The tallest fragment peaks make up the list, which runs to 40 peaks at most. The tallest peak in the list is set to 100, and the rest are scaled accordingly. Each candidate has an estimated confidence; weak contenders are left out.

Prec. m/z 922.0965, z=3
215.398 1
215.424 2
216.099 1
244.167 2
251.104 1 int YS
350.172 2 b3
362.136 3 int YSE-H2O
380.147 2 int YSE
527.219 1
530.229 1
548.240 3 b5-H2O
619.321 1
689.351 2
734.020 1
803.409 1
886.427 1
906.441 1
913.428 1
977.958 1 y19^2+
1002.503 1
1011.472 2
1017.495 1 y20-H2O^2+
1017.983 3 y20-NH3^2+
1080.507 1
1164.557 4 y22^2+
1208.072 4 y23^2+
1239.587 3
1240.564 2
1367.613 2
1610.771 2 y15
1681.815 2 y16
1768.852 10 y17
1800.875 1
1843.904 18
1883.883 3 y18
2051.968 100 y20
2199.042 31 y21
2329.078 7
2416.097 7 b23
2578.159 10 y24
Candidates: {"SVYSEFPADSASLSSSLESSRPMSSR": "probable, 90%"}
Modified residues: none
Formula: C115H182N32O45S
Bond coverage: 11 of 25
Protein: Uncharacterized protein isoform X1 (LOC100330805, A0AC58JX08)
Protein's organism: Danio rerio
Precursor neutral mass: 2763.268 Da
Order taken from the database: S1-V2, S12-M23, S24-R26

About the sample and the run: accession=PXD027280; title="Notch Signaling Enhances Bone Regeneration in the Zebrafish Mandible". The biological source of the sample is Danio rerio. Sample conditions: material: regenerating mandible tissue. The proteins had been digested by trypsin. Data acquired on Q Exactive HF. Multiply charged fragments may be listed at their singly charged m/z, since the data were charge-deconvoluted.